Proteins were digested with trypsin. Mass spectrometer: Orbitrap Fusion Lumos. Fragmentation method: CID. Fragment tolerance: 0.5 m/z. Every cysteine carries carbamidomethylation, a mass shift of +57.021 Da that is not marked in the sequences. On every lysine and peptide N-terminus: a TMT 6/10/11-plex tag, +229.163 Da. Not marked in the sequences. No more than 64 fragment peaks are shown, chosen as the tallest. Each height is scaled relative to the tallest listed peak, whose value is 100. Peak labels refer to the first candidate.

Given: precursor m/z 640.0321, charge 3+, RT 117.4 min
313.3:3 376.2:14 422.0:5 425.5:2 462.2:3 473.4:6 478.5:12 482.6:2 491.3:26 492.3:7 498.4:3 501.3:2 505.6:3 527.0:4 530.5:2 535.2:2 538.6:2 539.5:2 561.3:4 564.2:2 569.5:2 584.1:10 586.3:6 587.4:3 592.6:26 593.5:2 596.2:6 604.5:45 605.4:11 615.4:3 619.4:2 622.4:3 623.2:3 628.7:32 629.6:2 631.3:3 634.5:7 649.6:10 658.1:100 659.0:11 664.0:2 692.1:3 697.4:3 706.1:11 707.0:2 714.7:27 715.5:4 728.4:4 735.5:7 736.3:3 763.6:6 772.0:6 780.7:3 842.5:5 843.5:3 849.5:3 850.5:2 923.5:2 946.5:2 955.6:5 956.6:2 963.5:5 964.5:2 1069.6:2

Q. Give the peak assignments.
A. 376.2 y1, 491.3 y2, 604.5 y3, 735.5 y4, 849.5 y5, 963.5 y6, 615.4 b4, 728.4 b5, 842.5 b6, 955.6 b7, 478.5 b7++, 1069.6 b8, 592.6 b9++, 658.1 b10++, 714.7 b11++, 772.0 b12++, 492.3 y2 isotope, 605.4 y3 isotope, 736.3 y4 isotope, 843.5 b6 isotope, 850.5 y5 isotope, 956.6 b7 isotope, 964.5 y6 isotope

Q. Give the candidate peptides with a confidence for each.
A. SLANLNLNNMLDK
Confidence: 0.99
Alternative assignments: -

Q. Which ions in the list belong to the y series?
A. y1, y2, y3, y4, y5 and y6.

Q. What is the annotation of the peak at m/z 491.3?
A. m/z 491.3 corresponds to y2, i.e. the last 2 residues (DK), charge 1+.

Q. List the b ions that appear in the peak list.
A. b4, b5, b6, b7, b8, b9, b10, b11 and b12.

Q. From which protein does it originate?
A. mRNA decay activator protein ZFP36L2 (ZFP36L2, P47974), residues 21 to 33.